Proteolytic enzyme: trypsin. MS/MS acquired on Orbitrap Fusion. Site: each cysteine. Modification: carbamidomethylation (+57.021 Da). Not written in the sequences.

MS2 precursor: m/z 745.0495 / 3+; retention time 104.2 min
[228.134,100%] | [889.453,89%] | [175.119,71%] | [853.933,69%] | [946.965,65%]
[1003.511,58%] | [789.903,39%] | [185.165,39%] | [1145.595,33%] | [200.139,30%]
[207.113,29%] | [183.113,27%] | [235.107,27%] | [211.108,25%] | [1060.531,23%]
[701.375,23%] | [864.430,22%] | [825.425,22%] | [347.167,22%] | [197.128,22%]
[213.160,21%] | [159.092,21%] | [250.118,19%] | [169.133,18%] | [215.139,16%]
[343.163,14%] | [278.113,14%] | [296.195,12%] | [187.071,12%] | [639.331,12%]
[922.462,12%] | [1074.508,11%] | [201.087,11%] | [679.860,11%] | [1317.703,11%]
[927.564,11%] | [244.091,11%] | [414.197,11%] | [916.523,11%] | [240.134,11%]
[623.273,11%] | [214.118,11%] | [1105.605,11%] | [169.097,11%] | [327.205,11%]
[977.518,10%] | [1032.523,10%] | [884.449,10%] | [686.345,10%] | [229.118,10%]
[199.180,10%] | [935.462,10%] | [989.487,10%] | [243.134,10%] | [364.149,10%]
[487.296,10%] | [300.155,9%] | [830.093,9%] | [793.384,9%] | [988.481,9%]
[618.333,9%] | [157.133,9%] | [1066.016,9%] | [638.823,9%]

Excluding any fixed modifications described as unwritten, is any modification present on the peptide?
No, nothing to report.

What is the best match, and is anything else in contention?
{"INLDAGAGYGRPLAAAVFEGDR": 0.99}

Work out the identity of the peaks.
175.119 is y1, 347.167 is y3, 623.273 is y5, 793.384 is y7, 864.430 is y8, 935.462 is y9, 1145.595 is y11, 679.860 is y13^2+, 789.903 is y15^2+, 825.425 is y16^2+, 853.933 is y17^2+, 889.453 is y18^2+, 946.965 is y19^2+, 1003.511 is y20^2+, 1060.531 is y21^2+, 228.134 is b2, 211.108 is b2-17, 200.139 is a2, 187.071 is DA internal, 214.118 is AAA internal, 229.118 is LD internal, 244.091 is DAG internal, 278.113 is GYG internal, 300.155 is LDA internal, 327.205 is LAAA internal, 343.163 is NLD internal, 414.197 is NLDA internal